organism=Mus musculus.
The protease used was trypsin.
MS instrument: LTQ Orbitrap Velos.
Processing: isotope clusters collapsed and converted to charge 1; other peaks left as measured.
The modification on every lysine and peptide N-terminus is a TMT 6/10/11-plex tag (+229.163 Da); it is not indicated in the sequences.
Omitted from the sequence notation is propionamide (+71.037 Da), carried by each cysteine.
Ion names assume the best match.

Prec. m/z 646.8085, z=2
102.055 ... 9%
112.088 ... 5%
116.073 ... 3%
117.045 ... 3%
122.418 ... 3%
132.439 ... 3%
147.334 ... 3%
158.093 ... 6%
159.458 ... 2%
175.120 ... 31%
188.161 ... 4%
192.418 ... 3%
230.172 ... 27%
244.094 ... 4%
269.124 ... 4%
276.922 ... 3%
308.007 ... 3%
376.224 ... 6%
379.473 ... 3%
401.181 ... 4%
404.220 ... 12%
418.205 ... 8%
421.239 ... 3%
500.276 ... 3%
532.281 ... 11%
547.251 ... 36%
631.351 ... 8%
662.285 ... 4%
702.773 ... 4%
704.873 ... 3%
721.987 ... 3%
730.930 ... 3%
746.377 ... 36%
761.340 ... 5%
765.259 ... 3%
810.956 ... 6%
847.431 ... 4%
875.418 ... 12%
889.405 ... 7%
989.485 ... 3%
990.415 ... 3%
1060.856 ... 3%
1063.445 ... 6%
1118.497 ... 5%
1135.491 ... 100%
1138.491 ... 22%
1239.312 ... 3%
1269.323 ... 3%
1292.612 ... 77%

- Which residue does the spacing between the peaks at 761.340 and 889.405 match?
  A difference of 128.065 is observed; it matches glutamine (Q), residue mass 128.059.

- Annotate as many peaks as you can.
  1292.612 precursor, 547.251 y4, 746.377 b4, 175.120 y1, 230.172 tag ion, 404.220 b1, 875.418 b5, 532.281 b2, 102.055 immonium E, 418.205 y3, 631.351 b3, 889.405 y7, 376.224 a1, 158.093 y1-NH3, 112.088 immonium R-NH3, 761.340 y6, 1118.497 b7, 401.181 y3-NH3, 662.285 y5

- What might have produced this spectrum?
  #1 CQVDENER: secure, 99%